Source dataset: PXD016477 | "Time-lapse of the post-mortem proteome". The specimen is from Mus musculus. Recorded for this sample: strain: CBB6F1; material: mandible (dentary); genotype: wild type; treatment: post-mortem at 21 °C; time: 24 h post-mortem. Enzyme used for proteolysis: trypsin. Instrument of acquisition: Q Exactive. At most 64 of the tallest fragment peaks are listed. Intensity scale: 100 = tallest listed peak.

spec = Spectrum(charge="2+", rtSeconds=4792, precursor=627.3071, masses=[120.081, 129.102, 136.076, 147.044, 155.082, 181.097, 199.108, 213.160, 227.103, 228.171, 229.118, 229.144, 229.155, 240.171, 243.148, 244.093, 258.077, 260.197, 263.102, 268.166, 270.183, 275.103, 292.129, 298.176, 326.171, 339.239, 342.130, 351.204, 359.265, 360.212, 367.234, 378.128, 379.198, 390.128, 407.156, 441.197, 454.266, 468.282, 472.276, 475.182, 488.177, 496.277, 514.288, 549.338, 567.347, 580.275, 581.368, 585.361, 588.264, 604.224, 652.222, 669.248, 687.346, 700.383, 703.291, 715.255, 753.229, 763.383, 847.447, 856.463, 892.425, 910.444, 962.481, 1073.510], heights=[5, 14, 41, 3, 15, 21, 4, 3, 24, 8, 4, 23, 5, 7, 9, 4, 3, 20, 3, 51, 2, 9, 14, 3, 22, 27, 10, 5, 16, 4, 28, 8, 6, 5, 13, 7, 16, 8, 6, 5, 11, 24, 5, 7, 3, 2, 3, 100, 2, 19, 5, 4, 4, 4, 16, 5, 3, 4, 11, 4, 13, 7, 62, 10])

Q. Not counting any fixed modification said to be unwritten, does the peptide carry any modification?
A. The answer is no.

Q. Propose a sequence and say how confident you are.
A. YQDFDPEVKL
Chance of being right: 99%

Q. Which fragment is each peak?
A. 260.20 y2, 359.27 y3, 585.36 y5, 700.38 y6, 847.45 y7, 962.48 y8, 292.13 b2, 407.16 b3, 669.25 b5, 567.35 y5-H2O, 1073.51 y9-NH3, 275.10 b2-NH3, 390.13 b3-NH3, 652.22 b5-NH3, 326.17 PEV internal, 342.13 DPE internal, 378.13 DFD internal, 441.20 DPEV internal, 454.27 PEVK internal, 475.18 DFDP internal, 120.08 immonium F, 136.08 immonium Y